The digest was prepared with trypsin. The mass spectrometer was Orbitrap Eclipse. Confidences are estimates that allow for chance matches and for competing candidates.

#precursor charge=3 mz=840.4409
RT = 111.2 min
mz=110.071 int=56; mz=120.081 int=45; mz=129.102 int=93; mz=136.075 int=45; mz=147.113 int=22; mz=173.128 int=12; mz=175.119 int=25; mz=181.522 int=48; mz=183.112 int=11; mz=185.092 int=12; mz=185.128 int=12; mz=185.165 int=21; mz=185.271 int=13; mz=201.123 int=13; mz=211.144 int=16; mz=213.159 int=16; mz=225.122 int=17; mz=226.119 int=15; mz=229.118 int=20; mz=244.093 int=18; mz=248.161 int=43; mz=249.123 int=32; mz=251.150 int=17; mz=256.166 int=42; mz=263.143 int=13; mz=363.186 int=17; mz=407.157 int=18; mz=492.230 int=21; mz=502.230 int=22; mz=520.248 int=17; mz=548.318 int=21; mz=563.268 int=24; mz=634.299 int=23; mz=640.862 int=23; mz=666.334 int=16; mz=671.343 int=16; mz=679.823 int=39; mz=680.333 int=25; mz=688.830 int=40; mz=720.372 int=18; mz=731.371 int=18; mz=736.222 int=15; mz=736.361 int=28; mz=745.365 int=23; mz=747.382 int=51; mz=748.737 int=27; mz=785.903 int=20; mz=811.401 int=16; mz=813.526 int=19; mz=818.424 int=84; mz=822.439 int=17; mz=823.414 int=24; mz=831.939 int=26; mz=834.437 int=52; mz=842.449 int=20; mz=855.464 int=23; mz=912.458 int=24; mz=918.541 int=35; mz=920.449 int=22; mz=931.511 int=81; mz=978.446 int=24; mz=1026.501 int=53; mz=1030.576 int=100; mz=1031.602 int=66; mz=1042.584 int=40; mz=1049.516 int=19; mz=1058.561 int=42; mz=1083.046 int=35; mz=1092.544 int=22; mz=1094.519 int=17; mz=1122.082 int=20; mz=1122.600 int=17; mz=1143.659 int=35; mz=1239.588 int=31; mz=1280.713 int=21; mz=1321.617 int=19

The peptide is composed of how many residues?
Its length is 22 residues.

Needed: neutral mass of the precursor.
2518.301 Da, obtained as 3 × (m/z − 1.00728).

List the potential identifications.
1) EFKDQYLSVEHLVLALAAEDTK 99%

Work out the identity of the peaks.
147.113 is y1; 248.161 is y2; 363.186 is y3; 492.230 is y4; 563.268 is y5; 634.299 is y6; 747.382 is y7; 818.424 is y8; 931.511 is y9; 1030.576 is y10; 1143.659 is y11; 1280.713 is y12; 640.862 is y12++; 1122.082 is y20++; 520.248 is b4; 1239.588 is b10; 688.830 is b11++; 745.365 is b12++; 129.102 is y1-H2O; 502.230 is b4-H2O; 1092.544 is b9-H2O; 679.823 is b11-H2O++; 736.361 is b12-H2O++; 785.903 is b13-H2O++; 842.449 is b14-H2O++; 249.123 is a2; 834.437 is p-H2O+++; 173.128 is internal LS-CO; 183.112 is internal LS-H2O; 185.128 is internal LA; 185.165 is internal LV-CO; 201.123 is internal LS; 213.159 is internal LV; 229.118 is internal VE; 244.093 is internal DQ; 251.150 is internal HL; 256.166 is internal ALA; 407.157 is internal DQY; 110.071 is imm. H; 120.081 is imm. F; 136.075 is imm. Y

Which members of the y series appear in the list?
y1, y2, y3, y4, y5, y6, y7, y8, y9, y10, y11, y12 and y20.

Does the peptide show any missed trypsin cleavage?
1, namely after K3.

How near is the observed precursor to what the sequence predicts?
Error in ppm: +2.1 (calculated m/z 840.4391).

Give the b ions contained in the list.
b4, b10, b11 and b12.